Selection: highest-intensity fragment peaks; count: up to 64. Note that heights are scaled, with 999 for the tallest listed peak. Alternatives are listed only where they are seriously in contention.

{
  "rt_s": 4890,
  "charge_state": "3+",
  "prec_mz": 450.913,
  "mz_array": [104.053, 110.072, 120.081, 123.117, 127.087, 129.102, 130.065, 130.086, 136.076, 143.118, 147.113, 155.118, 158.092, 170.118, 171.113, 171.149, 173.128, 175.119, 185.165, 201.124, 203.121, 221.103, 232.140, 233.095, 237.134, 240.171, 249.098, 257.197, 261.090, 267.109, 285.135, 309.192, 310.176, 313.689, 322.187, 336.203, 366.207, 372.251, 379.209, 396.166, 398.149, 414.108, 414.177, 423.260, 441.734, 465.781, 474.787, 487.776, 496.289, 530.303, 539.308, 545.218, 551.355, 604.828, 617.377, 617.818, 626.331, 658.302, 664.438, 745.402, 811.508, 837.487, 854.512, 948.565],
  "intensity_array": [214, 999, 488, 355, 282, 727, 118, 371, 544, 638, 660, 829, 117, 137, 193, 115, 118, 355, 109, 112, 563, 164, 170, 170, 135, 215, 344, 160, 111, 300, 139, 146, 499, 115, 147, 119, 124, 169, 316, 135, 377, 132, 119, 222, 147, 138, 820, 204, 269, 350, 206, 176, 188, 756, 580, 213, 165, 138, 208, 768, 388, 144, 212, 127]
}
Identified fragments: no ion series assigned
Interpretation: unidentified
Precursor neutral mass: 1349.717 Da

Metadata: The material is from Homo sapiens. RNA antisense purification with mass spectrometry (RAP-MS) was used to identify RNA-binding proteins that interact with Tau pre-mRNA around exon 10 in UV-crosslinked SH-SY5Y neuroblastoma cells stably expressing a Tau minigene. Pull-downs with Tau minigene-targeting probes were compared with pull-downs using GAPDH mature mRNA probes as a negative control, two replicates each. Enzyme used for proteolysis: trypsin. The measurements used Q Exactive HF as the mass spectrometer and HCD for fragmentation.